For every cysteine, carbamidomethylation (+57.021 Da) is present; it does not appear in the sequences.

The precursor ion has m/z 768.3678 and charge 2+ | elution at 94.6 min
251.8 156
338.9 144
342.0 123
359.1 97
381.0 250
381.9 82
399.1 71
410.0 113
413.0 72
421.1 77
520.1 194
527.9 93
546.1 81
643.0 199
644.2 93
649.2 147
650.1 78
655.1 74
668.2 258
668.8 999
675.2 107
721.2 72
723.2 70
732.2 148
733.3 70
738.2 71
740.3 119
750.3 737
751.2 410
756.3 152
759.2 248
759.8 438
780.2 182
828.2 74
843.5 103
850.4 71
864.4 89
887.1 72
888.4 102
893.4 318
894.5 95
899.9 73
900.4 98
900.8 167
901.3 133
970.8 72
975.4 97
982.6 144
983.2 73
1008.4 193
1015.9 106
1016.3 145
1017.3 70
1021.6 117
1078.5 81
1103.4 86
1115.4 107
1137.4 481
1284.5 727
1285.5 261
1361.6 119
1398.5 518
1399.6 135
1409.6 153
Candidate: HNFEDLMEVFVR
Assignment confidence: firm
Close rivals: none close
Theoretical neutral mass: 1534.7238 Da
Precursor error: -1.8 ppm
Explained intensity: 46%
Order not shown by the fragments: F10-V11
Fragment assignments:
* 251.8 = b2
* 381.0 = b3-H2O
* 399.1 = b3
* 421.1 = y3
* 520.1 = y4
* 527.9 = b4
* 643.0 = b5
* 644.2 = b5 iso1
* 649.2 = y5
* 650.1 = y5 iso1
* 738.2 = b6-H2O
* 756.3 = b6
* 759.2 = precursor-H2O++
* 780.2 = y6
* 887.1 = b7
* 893.4 = y7
* 894.5 = y7 iso1
* 1008.4 = y8
* 1016.3 = b8
* 1017.3 = b8 iso1
* 1115.4 = b9
* 1137.4 = y9
* 1284.5 = y10
* 1285.5 = y10 iso1
* 1361.6 = b11
* 1398.5 = y11
* 1399.6 = y11 iso1

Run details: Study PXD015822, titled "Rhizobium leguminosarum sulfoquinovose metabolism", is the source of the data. organism=Rhizobium cf. leguminosarum. Sample conditions: material: whole cell lysate; treatment: sulfoquinovose. Proteins were digested with trypsin. Acquisition: CID on LTQ Orbitrap Elite. Fragment tolerance: 0.5 m/z.